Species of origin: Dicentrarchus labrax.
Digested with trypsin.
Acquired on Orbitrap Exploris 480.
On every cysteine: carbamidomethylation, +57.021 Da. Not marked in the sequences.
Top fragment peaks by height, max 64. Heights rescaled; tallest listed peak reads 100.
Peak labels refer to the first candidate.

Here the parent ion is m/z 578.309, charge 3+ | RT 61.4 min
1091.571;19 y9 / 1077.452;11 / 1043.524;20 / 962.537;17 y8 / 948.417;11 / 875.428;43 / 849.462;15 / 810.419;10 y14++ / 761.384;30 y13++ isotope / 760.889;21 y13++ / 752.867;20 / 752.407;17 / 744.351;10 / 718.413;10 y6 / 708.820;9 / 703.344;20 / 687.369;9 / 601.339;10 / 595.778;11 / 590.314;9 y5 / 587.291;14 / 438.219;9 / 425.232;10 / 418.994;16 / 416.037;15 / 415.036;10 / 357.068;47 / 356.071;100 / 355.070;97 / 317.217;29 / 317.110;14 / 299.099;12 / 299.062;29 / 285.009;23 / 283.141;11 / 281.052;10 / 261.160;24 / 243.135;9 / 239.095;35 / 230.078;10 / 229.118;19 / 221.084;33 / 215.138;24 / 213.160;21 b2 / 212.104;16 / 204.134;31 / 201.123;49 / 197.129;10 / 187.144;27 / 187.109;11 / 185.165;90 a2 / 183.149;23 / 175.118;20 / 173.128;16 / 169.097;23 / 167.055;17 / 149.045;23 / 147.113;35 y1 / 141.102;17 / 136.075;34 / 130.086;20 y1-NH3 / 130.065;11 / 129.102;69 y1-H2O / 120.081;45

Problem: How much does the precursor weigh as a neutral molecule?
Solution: 1731.905 Da. Working: subtract the proton mass 1.00728 from the m/z, then multiply by 3.

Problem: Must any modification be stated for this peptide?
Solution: No, there is none to report.

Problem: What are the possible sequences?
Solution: LVDNSIEMLKDINTK - firm, 98%

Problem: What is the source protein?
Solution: Vitellogenin domain-containing protein (pum2, A0A8C4GTF6), residues 1991 to 2005.

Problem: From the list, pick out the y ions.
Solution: y1, y5, y6, y8, y9, y13 and y14.

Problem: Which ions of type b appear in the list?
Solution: b2.